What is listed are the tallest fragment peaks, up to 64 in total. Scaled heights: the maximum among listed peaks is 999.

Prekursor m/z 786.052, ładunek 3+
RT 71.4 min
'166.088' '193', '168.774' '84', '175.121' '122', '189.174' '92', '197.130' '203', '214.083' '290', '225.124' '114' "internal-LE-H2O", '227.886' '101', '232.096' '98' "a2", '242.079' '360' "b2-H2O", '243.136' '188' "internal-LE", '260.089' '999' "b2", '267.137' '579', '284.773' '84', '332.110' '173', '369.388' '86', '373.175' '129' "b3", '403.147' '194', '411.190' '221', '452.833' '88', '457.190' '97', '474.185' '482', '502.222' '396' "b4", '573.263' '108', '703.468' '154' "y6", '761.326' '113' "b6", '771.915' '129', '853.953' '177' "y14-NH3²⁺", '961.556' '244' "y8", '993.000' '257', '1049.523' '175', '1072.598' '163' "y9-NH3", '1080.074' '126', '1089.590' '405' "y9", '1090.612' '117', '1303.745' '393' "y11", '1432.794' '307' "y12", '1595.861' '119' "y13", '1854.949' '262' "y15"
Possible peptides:
1. [+57.0215]-SDLEMQYETLQEELMALKK | 40%
2. other | 60%

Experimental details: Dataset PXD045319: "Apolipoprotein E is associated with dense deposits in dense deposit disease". The sample analysed here came from Homo sapiens. Experimental condition: material: laser-microdissected glomeruli (FFPE kidney biopsy); clinical group: C3 glomerulonephritis. Protease: trypsin.